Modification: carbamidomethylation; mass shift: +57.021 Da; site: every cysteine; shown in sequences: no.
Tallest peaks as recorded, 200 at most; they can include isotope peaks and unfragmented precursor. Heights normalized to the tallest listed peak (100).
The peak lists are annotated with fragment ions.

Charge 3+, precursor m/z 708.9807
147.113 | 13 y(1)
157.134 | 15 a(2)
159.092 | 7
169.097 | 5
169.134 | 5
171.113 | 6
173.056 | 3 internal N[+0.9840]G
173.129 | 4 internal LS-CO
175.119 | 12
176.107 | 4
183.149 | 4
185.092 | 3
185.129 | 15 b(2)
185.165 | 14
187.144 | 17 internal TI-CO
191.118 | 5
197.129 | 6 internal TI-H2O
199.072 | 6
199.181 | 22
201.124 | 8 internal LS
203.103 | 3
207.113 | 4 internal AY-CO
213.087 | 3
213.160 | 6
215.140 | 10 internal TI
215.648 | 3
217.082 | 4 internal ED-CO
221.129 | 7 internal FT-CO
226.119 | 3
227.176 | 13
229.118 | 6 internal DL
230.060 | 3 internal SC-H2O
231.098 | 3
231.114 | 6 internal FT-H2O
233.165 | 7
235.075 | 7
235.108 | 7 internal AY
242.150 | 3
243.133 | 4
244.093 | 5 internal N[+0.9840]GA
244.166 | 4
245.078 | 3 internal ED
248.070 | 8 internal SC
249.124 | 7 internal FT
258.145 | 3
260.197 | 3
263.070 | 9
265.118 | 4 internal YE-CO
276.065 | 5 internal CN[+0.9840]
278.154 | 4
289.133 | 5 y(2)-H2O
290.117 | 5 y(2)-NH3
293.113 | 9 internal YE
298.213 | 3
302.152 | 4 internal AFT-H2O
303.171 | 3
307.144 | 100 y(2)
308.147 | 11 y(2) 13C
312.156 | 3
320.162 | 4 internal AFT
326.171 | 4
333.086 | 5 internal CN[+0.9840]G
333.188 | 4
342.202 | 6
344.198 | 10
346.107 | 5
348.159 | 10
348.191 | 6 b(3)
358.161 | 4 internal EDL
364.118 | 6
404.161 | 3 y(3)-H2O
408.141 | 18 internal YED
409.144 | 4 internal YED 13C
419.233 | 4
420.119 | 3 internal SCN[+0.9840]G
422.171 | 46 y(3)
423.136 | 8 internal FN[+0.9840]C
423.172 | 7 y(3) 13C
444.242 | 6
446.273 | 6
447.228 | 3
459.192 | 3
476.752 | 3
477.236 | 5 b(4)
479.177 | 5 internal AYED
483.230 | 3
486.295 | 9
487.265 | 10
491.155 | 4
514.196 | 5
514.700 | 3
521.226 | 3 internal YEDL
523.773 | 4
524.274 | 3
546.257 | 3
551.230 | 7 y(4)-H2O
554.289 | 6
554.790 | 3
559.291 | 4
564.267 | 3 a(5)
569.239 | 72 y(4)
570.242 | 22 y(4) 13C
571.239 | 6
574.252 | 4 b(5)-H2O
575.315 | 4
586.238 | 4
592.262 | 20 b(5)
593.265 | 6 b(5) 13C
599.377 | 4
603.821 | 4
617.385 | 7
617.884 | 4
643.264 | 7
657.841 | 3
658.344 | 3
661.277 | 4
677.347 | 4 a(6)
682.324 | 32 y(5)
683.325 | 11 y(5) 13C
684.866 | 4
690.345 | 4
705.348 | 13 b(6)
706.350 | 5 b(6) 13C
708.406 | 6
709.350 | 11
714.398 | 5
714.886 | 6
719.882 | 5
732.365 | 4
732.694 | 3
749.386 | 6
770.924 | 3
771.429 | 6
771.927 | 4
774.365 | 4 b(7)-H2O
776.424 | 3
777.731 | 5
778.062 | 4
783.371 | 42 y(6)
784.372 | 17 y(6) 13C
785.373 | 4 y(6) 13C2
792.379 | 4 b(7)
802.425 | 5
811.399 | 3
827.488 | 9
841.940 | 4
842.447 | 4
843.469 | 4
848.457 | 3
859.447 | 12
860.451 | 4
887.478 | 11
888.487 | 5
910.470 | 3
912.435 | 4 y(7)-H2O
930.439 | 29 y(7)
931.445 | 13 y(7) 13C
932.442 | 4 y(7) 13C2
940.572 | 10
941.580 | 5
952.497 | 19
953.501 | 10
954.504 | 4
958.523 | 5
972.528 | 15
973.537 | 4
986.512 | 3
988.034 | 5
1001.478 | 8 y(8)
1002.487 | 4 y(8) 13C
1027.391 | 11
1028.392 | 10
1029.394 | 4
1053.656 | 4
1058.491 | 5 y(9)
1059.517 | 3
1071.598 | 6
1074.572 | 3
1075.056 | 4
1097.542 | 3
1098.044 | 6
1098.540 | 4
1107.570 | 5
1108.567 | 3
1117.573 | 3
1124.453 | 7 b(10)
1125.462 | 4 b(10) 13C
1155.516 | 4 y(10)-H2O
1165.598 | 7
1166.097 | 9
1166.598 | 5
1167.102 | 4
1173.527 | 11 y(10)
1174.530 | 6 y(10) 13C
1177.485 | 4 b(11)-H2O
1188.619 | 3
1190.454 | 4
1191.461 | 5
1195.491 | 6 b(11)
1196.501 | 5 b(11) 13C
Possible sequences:
  LAYEDLSCN[+0.9840]GAFTIFN[+0.9840]CK (very high, 99%)
Modifications: deamidation on N9 and deamidation on N16 | Formula: C93H137N21O32S2 | Monoisotopic mass: 2123.9180 Da | Backbone bonds with an ion: 16 of 17 | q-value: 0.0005 | Taxon: Cupriavidus necator | Order not shown by the fragments: L1-A2

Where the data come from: The sample derives from Cupriavidus necator H16. The sample: strain: H16 (DSM 428); genome: GCA_000009285.2; material: whole cells; setting: chemostat steady state; medium: minimal medium, ammonium limitation (fructose carbon source); dilution rate: 0.25 per hour. For digestion, trypsin was used. How were the spectra acquired? On Q Exactive HF, using HCD.